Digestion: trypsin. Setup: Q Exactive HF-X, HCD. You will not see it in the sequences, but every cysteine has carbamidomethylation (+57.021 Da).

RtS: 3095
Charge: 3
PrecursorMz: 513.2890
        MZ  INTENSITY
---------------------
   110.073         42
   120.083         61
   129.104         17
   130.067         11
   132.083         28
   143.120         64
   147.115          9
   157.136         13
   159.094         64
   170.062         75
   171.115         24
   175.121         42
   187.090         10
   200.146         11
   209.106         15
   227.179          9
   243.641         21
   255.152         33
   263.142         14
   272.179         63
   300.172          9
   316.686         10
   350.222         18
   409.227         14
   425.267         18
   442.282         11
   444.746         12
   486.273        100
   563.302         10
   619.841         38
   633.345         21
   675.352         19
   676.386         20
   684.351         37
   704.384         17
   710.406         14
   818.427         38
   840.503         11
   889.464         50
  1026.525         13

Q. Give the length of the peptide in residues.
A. Its length is 13 residues.

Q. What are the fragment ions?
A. 175.121: y1+ +R | 486.273: y4+ +PVD | 243.641: y4++ | 633.345: y5+ +F | 704.384: y6+ +A | 818.427: y7+ +N | 889.464: y8+ +A | 1026.525: y9+ +H | 563.302: y10++ +V | 619.841: y11++ +L | 676.386: y12++ +I | 300.172: b2+ +WI | 409.227: b7-NH3++ | 444.746: b8-NH3++ | 272.179: a2+ | 209.106: HA internal | 227.179: IL internal | 350.222: LVH internal | 110.073: imm. H | 120.083: imm. F | 159.094: imm. W

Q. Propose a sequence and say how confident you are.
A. WILVHANAFPVDR, probability 0.99

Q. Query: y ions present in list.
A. y1, y4, y5, y6, y7, y8, y9, y10, y11 and y12.